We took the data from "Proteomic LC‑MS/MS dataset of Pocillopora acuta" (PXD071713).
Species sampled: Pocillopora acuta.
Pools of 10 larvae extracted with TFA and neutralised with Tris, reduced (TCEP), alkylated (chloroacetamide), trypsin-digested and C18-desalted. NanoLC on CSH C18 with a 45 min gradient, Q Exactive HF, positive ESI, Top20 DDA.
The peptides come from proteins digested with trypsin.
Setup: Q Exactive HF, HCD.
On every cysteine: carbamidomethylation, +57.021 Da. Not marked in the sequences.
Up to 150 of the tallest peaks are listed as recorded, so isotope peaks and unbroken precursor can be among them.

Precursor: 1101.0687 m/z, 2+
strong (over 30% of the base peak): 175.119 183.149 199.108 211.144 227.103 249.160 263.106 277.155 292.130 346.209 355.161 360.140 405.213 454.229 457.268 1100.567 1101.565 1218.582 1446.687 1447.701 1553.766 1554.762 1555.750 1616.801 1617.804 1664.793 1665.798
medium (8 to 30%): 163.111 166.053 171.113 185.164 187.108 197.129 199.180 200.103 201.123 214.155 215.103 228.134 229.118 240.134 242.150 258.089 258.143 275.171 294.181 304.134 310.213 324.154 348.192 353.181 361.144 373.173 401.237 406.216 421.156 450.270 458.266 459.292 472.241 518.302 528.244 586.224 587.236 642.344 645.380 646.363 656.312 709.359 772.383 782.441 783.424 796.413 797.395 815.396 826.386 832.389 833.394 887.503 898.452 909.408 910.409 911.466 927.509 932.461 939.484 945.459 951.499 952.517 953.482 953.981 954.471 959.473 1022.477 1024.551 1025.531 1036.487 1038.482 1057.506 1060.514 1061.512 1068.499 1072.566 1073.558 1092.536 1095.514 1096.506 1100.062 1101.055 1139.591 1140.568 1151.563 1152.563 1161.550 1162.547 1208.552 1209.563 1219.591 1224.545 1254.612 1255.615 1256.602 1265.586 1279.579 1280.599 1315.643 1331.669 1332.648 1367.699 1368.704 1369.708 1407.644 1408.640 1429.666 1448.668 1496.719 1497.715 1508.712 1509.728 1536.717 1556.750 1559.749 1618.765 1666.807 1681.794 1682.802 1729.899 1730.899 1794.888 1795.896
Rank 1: DVGTVIGIDLGTTYSCVGVFK
Assignment confidence: probable, 90%
PTMs: only the fixed ones
Formula: C98H157N23O32S
Intensity explained: 23%
Bonds covered: 15 of 20
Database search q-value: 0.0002
Residues the ladder does not order: D1-V2, G3-T4, C16-V17, G18-V19, F20-K21
Interpreted peaks: a2 (187.108), b2 (215.103), internal VGT-18 (240.134), internal VGT (258.143), y2-17 (277.155), y2 (294.181), b4-18 (355.161), b4 (373.173), y4 (450.270), b5-18 (454.229), b5 (472.241), b7 (642.344), y6 (709.359), y7 (796.413), y8 (959.473), y9 (1060.514), y9 M+1 (1061.512), p-17^2 (1092.536), p^2 (1101.055), y10 (1161.550), y10 M+1 (1162.547), y11 (1218.582), y11 M+1 (1219.591), y12 (1331.669), y13-17 (1429.666), y13 (1446.687), y13 M+1 (1447.701), y15 (1616.801), y15 M+1 (1617.804), y16 (1729.899), y16 M+1 (1730.899)
Another precursor seems to contribute: LYQLQGEIDDLEHWIAQK, 2+, precursor 1100.06. Ions: y2 (275.171), y3 (346.209), b3 (405.213), y4 (459.292), y8 (1024.551), y9 (1139.591), y10 (1254.612), y11 (1367.699), y13 (1553.766)